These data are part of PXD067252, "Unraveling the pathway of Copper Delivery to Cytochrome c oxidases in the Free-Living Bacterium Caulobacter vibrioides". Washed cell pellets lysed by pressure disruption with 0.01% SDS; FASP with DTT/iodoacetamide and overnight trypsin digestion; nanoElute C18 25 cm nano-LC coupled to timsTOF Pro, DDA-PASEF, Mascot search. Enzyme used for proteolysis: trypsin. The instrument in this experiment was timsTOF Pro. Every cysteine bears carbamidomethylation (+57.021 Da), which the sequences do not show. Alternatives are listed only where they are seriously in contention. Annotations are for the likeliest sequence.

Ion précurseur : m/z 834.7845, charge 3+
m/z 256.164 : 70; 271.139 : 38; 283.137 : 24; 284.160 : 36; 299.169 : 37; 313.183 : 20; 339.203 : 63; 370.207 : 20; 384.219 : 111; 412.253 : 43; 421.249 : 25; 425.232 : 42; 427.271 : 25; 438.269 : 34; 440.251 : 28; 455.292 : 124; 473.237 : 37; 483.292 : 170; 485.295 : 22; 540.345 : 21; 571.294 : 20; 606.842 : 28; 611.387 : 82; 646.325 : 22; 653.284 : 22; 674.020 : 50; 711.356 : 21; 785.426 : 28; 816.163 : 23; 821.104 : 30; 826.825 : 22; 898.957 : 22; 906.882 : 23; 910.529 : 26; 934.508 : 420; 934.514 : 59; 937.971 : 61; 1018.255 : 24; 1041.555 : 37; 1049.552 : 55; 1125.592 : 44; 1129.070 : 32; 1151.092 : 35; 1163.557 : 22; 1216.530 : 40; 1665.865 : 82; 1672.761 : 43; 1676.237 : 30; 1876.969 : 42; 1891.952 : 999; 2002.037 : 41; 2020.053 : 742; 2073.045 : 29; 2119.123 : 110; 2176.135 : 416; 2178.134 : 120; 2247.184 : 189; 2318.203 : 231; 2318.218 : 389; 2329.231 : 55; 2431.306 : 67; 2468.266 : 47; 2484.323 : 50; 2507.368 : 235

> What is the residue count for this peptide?
The peptide has 22 residues.

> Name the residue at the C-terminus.
It is arginine (R).

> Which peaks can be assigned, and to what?
421.249 is y3; 934.508 is y7; 1049.552 is y8; 646.325 is y10^2; 1665.865 is y13; 1891.952 is y15; 2020.053 is y16; 2119.123 is y17; 2176.135 is y18; 2247.184 is y19; 2318.218 is y20; 2431.306 is y21; 256.164 is b3; 384.219 is b5; 483.292 is b6; 611.387 is b7; 1041.555 is b19^2; 711.356 is y11-NH3^2; 937.971 is y15-NH3^2; 2002.037 is y16-H2O; 1151.092 is y20-NH3^2; 299.169 is internal AAGV

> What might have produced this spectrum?
1. ALAAGVKPENIFIEDVREEFVR	secure, 99%

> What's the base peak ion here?
That peak, m/z 1891.952, is y15: the last 15 residues (PENIFIEDVREEFVR), charge 1+.

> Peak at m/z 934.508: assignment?
m/z 934.508, ion y7, the last 7 residues (VREEFVR), charge 1+.

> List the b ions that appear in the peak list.
b3, b5, b6, b7 and b19.